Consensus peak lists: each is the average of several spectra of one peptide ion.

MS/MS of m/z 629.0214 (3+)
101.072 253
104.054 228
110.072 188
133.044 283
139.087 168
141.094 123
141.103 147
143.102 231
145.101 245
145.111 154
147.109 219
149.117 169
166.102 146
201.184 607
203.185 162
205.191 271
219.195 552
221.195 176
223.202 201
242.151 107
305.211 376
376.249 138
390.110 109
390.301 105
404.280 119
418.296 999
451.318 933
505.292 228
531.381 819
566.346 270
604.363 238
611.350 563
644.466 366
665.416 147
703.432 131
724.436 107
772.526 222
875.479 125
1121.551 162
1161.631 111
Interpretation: (+304.21)-ILLQC(+57.02)DNLC(+57.02)K(+304.21) 0.99
PTMs: an iTRAQ 8-plex tag on the N-terminus, carbamidomethylation on C5, carbamidomethylation on C9 and an iTRAQ 8-plex tag on K10
Calculated mass: 1884.0422 Da
Share of listed intensity explained: 48%
Organism: Escherichia coli
Order taken from the database: C5-N7
Peak assignments:
101.072 253 "immonium Q"
104.054 228 "unknown"
110.072 188 "unknown"
133.044 283 "immonium C(cam)"
139.087 168 "unknown"
141.094 123 "unknown"
141.103 147 "unknown"
143.102 231 "unknown"
145.101 245 "unknown"
145.111 154 "unknown"
147.109 219 "unknown"
149.117 169 "unknown"
166.102 146 "unknown"
201.184 607 "unknown"
203.185 162 "unknown"
205.191 271 "unknown"
219.195 552 "unknown"
221.195 176 "unknown"
223.202 201 "unknown"
242.151 107 "unknown"
305.211 376 "cleaved tag"
376.249 138 "unknown"
390.110 109 "internal-C(+57.02)DN"
390.301 105 "a1"
404.280 119 "unknown"
418.296 999 "b1"
451.318 933 "y1"
505.292 228 "unknown"
531.381 819 "b2"
566.346 270 "unknown"
604.363 238 "unknown"
611.350 563 "y2"
644.466 366 "b3"
665.416 147 "unknown"
703.432 131 "unknown"
724.436 107 "y3"
772.526 222 "b4"
875.479 125 "unknown"
1121.551 162 "unknown"
1161.631 111 "b7"

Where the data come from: Organism(s): Escherichia coli. The experiment used HCD for fragmentation.